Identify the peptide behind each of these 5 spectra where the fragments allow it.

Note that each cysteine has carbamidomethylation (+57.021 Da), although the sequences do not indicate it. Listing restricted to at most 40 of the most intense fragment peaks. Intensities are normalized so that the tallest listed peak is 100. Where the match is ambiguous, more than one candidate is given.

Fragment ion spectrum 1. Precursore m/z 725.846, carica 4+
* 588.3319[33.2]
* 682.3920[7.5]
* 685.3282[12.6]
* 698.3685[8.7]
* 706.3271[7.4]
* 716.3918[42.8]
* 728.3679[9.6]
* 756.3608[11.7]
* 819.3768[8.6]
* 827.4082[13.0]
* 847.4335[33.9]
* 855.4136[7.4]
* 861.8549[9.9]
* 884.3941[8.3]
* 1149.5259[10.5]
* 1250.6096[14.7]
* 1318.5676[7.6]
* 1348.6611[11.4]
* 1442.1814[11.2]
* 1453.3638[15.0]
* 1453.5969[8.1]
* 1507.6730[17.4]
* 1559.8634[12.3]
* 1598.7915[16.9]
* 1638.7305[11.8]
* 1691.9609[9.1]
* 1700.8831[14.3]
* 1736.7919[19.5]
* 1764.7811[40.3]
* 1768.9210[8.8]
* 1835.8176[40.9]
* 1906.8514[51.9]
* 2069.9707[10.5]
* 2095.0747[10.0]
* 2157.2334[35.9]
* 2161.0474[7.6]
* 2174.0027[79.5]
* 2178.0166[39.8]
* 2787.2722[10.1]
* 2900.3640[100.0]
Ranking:
- IAAQLQGIEADMLDQEAAFMQIQEAK and a potassium ion in place of a proton (+37.956 Da), position not fixed by the fragments (40%)
Labelled peaks:
588.3319	y5
682.3920	b7
716.3918	y6
847.4335	y7
1507.6730	b14
1736.7919	a16
1764.7811	b16
1835.8176	b17
1906.8514	b18
2787.2722	y25
2900.3640	precursor

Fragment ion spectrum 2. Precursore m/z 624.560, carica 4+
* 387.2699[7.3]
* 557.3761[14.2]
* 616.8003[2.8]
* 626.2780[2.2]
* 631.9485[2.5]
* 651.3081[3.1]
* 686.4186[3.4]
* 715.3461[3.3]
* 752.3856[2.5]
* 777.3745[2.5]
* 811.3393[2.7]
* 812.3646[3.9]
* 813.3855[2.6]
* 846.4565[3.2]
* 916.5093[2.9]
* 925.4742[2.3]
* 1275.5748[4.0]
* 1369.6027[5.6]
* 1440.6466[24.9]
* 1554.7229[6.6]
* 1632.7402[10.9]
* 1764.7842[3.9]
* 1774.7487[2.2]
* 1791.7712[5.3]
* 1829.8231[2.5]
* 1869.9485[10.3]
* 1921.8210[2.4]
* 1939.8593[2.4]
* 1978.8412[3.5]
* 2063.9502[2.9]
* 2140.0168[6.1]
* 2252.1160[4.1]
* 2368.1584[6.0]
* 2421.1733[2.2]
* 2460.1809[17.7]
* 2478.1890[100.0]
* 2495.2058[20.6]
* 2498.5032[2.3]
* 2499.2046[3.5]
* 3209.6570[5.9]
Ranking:
- QNLSKEELIAELQDCEGLIVR + a potassium ion in place of a proton (+37.956 Da) (site open) (40%)
Labelled peaks:
387.2699	y3
557.3761	y5
686.4186	y6
777.3745	y13++
812.3646	b7-NH3
846.4565	y7
925.4742	b8-NH3
1275.5748	b11-H2O
1369.6027	y11
1440.6466	y12
1632.7402	b14-NH3
1791.7712	b15-H2O
1921.8210	b16-NH3
1978.8412	b17-NH3
2140.0168	y18
2495.2058	precursor

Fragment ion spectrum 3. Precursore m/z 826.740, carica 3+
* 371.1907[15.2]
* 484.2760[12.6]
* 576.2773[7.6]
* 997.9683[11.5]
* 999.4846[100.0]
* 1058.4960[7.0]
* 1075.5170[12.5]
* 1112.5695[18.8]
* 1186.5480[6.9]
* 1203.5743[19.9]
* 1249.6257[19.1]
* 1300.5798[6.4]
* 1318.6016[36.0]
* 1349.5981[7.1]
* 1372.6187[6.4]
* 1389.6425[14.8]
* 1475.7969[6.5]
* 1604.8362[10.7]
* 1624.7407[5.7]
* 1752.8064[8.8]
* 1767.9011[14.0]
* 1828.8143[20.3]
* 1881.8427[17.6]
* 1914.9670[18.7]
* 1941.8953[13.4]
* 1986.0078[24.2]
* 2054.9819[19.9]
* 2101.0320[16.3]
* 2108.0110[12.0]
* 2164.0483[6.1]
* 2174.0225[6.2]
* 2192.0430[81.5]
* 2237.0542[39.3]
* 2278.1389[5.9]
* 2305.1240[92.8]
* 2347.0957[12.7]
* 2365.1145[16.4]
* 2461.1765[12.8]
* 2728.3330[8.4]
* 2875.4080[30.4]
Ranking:
- IQEIIEDLEAQVTLECAIPQK with a calcium ion in place of two protons (+37.947 Da); the site is not settled (35%)
Labelled peaks:
371.1907	b3
484.2760	b4
997.9683	y17++
1752.8064	y15
1881.8427	y16
2108.0110	y18
2237.0542	y19
2347.0957	y20-H2O
2365.1145	y20

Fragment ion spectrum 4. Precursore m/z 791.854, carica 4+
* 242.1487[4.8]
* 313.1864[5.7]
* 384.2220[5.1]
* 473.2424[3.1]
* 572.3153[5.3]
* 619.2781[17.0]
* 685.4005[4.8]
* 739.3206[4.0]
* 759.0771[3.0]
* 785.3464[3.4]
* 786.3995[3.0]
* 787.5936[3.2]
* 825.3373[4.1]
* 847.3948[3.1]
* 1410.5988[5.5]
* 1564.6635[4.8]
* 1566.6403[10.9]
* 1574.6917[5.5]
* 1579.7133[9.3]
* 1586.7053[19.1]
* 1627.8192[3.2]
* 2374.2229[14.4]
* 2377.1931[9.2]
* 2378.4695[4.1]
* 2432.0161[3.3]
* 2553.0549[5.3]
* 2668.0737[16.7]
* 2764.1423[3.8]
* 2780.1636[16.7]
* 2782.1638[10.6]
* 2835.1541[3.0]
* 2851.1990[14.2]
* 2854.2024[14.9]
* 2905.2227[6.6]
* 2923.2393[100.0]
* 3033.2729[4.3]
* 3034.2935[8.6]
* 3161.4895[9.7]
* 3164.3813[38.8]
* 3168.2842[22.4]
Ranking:
- LQAALDDEEAGGRPAMEPGNGSLDLGGDSAGR plus a calcium ion in place of two protons (+37.947 Da), site not determined (40%)
Labelled peaks:
242.1487	b2
313.1864	b3
384.2220	b4
619.2781	y7
787.5936	precursor-NH3++++
847.3948	y9
2553.0549	y26
2668.0737	y27
2764.1423	y28-NH3
2835.1541	y29-NH3
2905.2227	y30-H2O
2923.2393	y30
3033.2729	y31-H2O
3034.2935	y31-NH3
3164.3813	precursor

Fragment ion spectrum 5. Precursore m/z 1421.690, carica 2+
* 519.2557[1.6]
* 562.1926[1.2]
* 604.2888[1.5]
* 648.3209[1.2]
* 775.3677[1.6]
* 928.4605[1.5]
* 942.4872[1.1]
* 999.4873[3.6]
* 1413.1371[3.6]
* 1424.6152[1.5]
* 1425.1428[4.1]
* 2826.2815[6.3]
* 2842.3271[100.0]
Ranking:
- FNKD(+14.02)QQSAFYEILNMPNLNEEQR (25%)
- FNK(+14.02)DQQSAFYEILNMPNLNEEQR (15%)
Positional isomers that this scan does not fully resolve.
Labelled peaks (best match):
519.2557	b4
775.3677	b6
999.4873	y8
1413.1371	precursor-NH3++

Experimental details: The sample was prepared from Homo sapiens. The study asks how hypoxia promotes glycolysis beyond HIF-1-driven transcription of glycolytic enzymes. Rate-limiting glycolytic enzymes were immunoprecipitated from Caco-2 intestinal epithelial cells kept in normoxia or hypoxia (1% O2), and their interactomes were analysed by mass spectrometry. Proteolysis: trypsin. Acquired on Q Exactive. Fragment m/z values are singly charged equivalents where a charge could be assigned, and as recorded otherwise.